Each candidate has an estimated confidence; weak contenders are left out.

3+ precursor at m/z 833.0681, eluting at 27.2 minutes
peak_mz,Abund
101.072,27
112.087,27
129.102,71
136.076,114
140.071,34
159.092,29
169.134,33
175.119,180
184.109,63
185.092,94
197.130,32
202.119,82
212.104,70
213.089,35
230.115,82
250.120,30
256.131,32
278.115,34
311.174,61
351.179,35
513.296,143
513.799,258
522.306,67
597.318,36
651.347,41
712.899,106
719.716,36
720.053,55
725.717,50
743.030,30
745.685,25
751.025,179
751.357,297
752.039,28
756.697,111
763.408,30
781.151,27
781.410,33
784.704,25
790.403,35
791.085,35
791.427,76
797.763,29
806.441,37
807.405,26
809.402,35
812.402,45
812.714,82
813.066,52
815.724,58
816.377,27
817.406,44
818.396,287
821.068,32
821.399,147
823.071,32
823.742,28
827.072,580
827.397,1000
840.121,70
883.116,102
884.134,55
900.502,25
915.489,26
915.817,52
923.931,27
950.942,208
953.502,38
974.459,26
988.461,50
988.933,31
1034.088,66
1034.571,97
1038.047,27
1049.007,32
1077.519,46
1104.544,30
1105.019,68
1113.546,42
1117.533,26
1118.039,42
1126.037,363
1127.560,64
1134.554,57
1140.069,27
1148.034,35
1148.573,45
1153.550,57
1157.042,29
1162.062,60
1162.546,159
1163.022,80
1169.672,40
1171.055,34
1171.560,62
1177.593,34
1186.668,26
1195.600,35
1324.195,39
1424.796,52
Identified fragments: 175.119 is y1 +R, 522.306 is y4 +FLS, 651.347 is y5 +E, 950.942 is y15++, 1134.554 is y19++, 756.697 is y19+++, 230.115 is b2 +QT, 597.318 is b6, 923.931 is b16++, 988.461 is b17++ +E, 1162.062 is b20++ +FLS, 953.502 is y7-NH3, 1195.600 is y9-NH3, 1049.007 is y17-NH3++, 1077.519 is y18-NH3++, 1126.037 is y19-NH3++, 212.104 is b2-H2O, 213.089 is b2-NH3, 1153.550 is b20-NH3++, 101.072 is a1, 202.119 is a2, 827.072 is prec-H2O+++, 827.397 is prec-NH3+++, 256.131 is internal-TPG, 112.087 is Imm-R-NH3, 136.076 is Imm-Y
Putative IDs: {"QTPGGRPTNMNMNQYREFLSR": "90%"}
Modified residues: none
Formula: C104H165N35O33S2
Calculated mass: 2496.1750 Da
Intensity explained: 44%
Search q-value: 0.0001
Species: Akkermansia muciniphila

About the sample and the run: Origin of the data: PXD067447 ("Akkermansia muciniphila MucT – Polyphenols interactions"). Origin (species): Akkermansia muciniphila ATCC BAA-835. Conditions of this sample: strain: MucT (ATCC BAA-835); material: cells; medium: basal medium; treatment: vehicle control; time: 21 h. Peptides were produced with trypsin as the protease. How were the spectra acquired? On Orbitrap Exploris 480, using HCD.